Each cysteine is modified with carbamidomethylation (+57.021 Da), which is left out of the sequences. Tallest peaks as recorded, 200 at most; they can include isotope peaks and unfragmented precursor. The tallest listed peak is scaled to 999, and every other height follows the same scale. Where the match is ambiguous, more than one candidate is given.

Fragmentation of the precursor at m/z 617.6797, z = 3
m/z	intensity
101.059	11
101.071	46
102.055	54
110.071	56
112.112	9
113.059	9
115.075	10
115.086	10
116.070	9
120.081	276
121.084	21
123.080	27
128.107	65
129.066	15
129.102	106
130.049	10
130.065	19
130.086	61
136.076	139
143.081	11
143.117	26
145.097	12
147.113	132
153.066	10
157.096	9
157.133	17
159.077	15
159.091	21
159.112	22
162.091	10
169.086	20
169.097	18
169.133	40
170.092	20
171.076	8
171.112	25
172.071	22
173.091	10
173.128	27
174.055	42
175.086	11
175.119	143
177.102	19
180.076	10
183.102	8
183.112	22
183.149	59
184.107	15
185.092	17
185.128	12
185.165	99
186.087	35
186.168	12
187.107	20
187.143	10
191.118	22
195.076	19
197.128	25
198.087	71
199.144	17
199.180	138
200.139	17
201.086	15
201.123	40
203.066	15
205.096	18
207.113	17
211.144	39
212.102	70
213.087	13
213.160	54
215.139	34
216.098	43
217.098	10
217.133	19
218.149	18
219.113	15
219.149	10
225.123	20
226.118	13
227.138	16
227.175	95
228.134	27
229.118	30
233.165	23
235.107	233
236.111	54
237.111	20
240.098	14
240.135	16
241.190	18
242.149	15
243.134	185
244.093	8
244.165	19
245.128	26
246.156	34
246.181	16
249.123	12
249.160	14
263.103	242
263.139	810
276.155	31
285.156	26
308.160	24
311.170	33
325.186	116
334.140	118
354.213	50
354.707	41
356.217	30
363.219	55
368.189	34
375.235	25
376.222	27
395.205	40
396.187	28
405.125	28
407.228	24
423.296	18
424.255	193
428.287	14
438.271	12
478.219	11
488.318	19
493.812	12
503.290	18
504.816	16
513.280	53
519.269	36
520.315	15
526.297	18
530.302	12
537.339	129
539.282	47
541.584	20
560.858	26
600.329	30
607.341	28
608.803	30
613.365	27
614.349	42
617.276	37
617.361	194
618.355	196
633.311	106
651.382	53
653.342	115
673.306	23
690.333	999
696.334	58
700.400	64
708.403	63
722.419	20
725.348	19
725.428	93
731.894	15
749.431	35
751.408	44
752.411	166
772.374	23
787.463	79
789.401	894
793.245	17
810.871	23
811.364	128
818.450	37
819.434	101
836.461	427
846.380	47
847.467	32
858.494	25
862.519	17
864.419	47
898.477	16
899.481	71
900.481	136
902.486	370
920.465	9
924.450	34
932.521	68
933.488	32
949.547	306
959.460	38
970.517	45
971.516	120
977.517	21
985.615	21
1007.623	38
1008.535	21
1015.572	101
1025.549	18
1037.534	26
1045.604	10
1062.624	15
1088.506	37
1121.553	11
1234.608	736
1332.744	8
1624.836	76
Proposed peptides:
1) NPLVLNGQLLVGNCLAR [98%]
Modifications: only the fixed ones
Bond coverage: 14 of 16
Neutral mass: 1850.017 Da
Stretches of unproven order: N1-P2, C14-L15
Annotation: y1 175.119, y2 246.156, y4 519.269, y5 633.311, y6 690.333, y7 789.401, y7^2+ 395.205, y8 902.486, y9 1015.572, b2 212.102, b3 325.186, b4 424.255, b5 537.339, b6 651.382, b7 708.403, b8 836.461, b9 949.547, b10 1062.624, y6-NH3 673.306, y7-NH3 772.374, b2-NH3 195.076, b3-NH3 308.160, b4-NH3 407.228, b5-NH3 520.315, b8-H2O 818.450, b8-NH3 819.434, b9-NH3 932.521, b10-NH3 1045.604, a2 184.107, LNG internal 285.156, PLVL internal 423.296, Q immonium 101.071

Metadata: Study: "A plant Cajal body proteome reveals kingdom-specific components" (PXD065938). The analysed material came from Nicotiana benthamiana. Proteolytic enzyme: trypsin. Fragment peaks have been charge-reduced to 1+ wherever their charge could be determined.